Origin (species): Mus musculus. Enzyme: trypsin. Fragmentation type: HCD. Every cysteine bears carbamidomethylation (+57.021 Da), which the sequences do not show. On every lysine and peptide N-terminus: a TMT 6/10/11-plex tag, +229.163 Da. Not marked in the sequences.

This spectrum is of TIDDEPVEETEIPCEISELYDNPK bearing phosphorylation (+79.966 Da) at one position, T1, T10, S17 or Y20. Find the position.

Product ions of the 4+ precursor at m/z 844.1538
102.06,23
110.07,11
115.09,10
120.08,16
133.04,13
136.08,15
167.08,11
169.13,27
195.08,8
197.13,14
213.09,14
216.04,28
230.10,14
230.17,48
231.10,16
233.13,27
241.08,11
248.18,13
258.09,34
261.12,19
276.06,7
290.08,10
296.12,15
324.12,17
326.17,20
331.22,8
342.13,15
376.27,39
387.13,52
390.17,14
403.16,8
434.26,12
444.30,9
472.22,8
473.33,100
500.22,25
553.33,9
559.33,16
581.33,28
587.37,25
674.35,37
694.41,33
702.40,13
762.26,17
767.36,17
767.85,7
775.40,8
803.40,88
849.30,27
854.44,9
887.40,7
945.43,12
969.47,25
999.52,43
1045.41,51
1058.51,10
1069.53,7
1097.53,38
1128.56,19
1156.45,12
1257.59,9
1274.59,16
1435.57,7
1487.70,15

The modification lies on Y20, hence TIDDEPVEETEIPCEISELY[+79.9663]DNPK. Take y5+ at 945.43 and y6+ at 1058.51: this evidence fits Y20 and not S17. The ion evidence from y5+ at 945.43, y8+ at 1274.59 and b11+ at 1487.70 matches a modified Y20 and not a modification on T10. Y20 fits b4+ at 674.35, b5+ at 803.40 and b7+ at 999.52; the alternative, T1, fails to.

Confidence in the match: near certain, 99%
Annotated peaks: {"102.06": "imm E", "133.04": "imm C(cam)", "136.08": "imm Y", "216.04": "imm Y(ph)", "230.17": "cleaved tag", "324.12": "DEP-H2O internal", "326.17": "EPV internal", "331.22": "b1+", "342.13": "DEP internal", "376.27": "y1+", "387.13": "PCE internal", "403.16": "CEI internal", "444.30": "b2+", "473.33": "y2+", "500.22": "EIPC internal", "559.33": "b3+", "587.37": "y3+", "674.35": "b4+", "702.40": "y4+", "775.40": "a5+", "803.40": "b5+", "887.40": "y12++", "945.43": "y5+", "999.52": "b7+", "1058.51": "y6+", "1128.56": "b8+", "1257.59": "b9+", "1274.59": "y8+", "1487.70": "b11+"}